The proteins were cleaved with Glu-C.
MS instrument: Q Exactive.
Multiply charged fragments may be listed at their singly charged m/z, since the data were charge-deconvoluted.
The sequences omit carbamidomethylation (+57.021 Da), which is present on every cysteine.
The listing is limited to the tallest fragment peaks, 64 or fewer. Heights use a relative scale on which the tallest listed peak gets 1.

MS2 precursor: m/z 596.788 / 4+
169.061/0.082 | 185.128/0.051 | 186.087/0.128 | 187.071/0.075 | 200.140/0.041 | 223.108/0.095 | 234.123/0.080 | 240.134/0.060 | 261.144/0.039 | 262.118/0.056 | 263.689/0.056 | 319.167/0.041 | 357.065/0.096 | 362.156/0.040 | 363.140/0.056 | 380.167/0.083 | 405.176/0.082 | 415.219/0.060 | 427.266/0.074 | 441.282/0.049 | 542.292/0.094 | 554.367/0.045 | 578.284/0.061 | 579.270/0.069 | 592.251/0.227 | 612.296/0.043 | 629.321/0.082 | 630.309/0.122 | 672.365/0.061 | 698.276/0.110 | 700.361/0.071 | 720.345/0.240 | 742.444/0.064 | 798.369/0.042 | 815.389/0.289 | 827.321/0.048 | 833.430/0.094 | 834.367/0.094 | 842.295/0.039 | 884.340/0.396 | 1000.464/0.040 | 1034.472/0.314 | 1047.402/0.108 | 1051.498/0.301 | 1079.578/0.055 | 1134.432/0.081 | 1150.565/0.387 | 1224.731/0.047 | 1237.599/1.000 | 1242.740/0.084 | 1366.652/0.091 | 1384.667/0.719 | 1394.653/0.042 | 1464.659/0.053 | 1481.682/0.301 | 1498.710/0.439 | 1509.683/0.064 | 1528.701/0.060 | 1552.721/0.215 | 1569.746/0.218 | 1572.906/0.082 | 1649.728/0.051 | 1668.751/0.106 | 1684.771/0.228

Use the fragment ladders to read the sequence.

The precursor, m/z 596.788 with charge state 4+, has neutral mass 2383.123 Da.

y series | from C-terminus | start H2O + H+ (19.018):
y 592.251: +573.233 = residues not identified by this step
y 720.345: +128.094 = K
y 833.430: +113.085 = L/I
y 1051.498: +218.068 = a mass that would fit A + M(+15.99), or M + S
y 1150.565: +99.067 = V
y 1237.599: +87.034 = S
y 1384.667: +147.068 = F
y 1498.710: +114.043 = N
y 1569.746: +71.036 = A
y 1684.771: +115.025 = D
Gap between the last y ion and the whole peptide (MH+): 699.36 = residues not identified by this step

b series from the N-terminal end, starting value H+ (1.007):
b2 186.087: +185.080 = a mass that would fit A + N, or G + Q
b4 427.266: +241.179 = a mass that would fit K + L/I
b5 542.292: +115.026 = D
b6 629.321: +87.029 = S
b7 700.361: +71.040 = A
b8 815.389: +115.028 = D
b10 1000.464: +185.075 = a mass that would fit A + N, or G + Q

That gives [185.080][241.179]DSADANFSV[218.068]LK[573.233]; these steps do not settle the rest. Each L may be isoleucine.

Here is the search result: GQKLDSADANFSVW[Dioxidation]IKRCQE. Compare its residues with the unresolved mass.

- GQ: calculated 185.080, observed 185.080
- KL: calculated 241.179, observed 241.179
- W[Dioxidation]: calculated 218.069, observed 218.068
- RC[Carbamidomethyl]QE: calculated 573.233, observed 573.233
Calculated mass 2383.123 Da; observed 2383.123 Da.

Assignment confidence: probable, 90%
Assignments: 169.061 [b2-17]; 186.087 [b2]; 187.071 [int AD]; 234.123 [int NF-28]; 262.118 [int NF]; 405.176 [int SVW[Dioxidation]]; 427.266 [b4]; 542.292 [b5]; 592.251 [y4]; 612.296 [b6-17]; 629.321 [b6]; 672.365 [a7]; 700.361 [b7]; 720.345 [y5]; 798.369 [b8-17]; 815.389 [b8]; 833.430 [y6]; 1000.464 [b10]; 1034.472 [y7-17]; 1051.498 [y7]; 1150.565 [y8]; 1237.599 [y9]; 1366.652 [y10-18]; 1384.667 [y10]; 1481.682 [y11-17]; 1498.710 [y11]; 1552.721 [y12-17]; 1569.746 [y12]; 1684.771 [y13]